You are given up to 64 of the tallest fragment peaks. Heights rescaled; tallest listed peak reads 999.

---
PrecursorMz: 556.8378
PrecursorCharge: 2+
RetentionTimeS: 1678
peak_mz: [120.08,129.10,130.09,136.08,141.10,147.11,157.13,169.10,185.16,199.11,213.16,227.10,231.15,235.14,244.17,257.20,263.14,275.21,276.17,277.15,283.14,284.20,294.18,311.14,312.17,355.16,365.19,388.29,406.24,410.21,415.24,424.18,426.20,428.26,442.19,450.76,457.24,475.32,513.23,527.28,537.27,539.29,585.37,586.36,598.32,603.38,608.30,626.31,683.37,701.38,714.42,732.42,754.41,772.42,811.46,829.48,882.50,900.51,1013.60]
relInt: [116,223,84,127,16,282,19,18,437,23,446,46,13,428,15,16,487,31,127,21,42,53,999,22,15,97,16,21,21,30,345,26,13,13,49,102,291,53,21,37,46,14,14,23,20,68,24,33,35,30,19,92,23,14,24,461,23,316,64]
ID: VLAPEQSLKK
Confidence in the match: high, 99%
PTMs: none
Chemical formula: C50H89N13O15
Calculated monoisotopic mass: 1111.6601 Da
Residues whose order the peaks leave open: none
Assignments: y(1)-H2O (129.10), y(1)-NH3 (130.09), internal AP-CO (141.10), y(1) (147.11), internal AP (169.10), a(2) (185.16), internal PE-CO (199.11), b(2) (213.16), internal PE (227.10), y(2)-H2O (257.20), y(2) (275.21), b(3) (284.20), internal PEQ (355.16), y(3) (388.29), y(7)-H2O²⁺ (406.24), y(7)²⁺ (415.24), internal APEQ (426.20), internal PEQS (442.19), y(8)²⁺ (450.76), y(4) (475.32), y(5)-H2O (585.37), y(5)-NH3 (586.36), y(5) (603.38), internal PEQSLK (683.37), y(6)-H2O (714.42), y(6) (732.42), y(7)-H2O (811.46), y(7) (829.48), y(8)-H2O (882.50), y(8) (900.51), y(9) (1013.60)

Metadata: Source organism: Homo sapiens. Fragmentation was done with HCD.